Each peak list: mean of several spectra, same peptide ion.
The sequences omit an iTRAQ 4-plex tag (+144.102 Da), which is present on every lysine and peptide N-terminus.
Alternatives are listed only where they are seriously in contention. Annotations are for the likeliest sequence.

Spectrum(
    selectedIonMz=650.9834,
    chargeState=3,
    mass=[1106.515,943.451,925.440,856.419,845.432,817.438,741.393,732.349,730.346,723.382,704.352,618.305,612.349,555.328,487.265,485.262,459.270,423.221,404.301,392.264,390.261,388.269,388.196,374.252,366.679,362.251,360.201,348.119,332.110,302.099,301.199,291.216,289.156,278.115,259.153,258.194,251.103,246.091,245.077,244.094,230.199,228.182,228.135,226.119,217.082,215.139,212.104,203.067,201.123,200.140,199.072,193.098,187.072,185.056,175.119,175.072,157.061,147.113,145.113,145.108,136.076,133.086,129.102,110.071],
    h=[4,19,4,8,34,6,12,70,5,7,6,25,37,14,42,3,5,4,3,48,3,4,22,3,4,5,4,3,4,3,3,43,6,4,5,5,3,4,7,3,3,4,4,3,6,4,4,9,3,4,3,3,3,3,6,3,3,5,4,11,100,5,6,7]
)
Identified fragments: y1+ +K (291.216), y2+ +T (392.264), y3+ +Y (555.328), y4+ +G (612.349), y5+ +E (741.393), y6+ +D (856.419), y7+ +S (943.451), y8+ +Y (1106.515), b1+ +N (259.153), b2+ +E (388.196), b3+ +V (487.265), b4+ +M (618.305), b5+ +N (732.349), b6+ +L (845.432), y2-H2O+ (374.252), y5-H2O+ (723.382), y7-H2O+ (925.440), a2+ (360.201), a3+ (459.270), a5+ (704.352), a6+ (817.438), int. SD-CO (175.072), int. SD-H2O (185.056), int. EG (187.072), int. NL-CO (200.140), int. SD (203.067), int. DE-CO (217.082), int. NL (228.135), int. DE (245.077), int. MN (246.091), int. YS (251.103), int. DEG (302.099), int. SDE (332.110), Y immonium (136.076), tag ion (145.108)
Sequences that fit:
  NEVMNLYSDEGYTK (99%)
Mods: only the fixed ones | Elemental formula: C79[13C]6H131N19[15N]2O29S | Calculated monoisotopic mass: 1949.9284 Da | Organism: Plasmodium falciparum

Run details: Sample origin: Plasmodium falciparum. The data were collected using HCD fragmentation.